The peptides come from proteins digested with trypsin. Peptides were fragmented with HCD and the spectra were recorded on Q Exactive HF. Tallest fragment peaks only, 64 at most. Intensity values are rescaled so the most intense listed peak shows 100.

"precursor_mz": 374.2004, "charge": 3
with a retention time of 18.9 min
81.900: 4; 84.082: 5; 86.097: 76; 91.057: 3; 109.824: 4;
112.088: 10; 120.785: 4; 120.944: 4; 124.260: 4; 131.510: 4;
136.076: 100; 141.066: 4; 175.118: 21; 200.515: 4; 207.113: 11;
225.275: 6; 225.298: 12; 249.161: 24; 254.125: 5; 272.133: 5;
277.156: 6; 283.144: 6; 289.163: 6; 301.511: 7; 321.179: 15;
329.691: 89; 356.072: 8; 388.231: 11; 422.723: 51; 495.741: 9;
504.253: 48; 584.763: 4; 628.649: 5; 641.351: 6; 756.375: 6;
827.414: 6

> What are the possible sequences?
LYADNRVNR [very high]

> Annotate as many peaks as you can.
175.118: y1
289.163: y2
388.231: y3
329.691: y5 2+
422.723: y7 2+
504.253: y8 2+
277.156: b2
272.133: y2-NH3
641.351: y5-NH3
321.179: y5-NH3 2+
756.375: y6-NH3
827.414: y7-NH3
495.741: y8-NH3 2+
249.161: a2
86.097: imm(L/I)
112.088: imm(R-NH3)
136.076: imm(Y)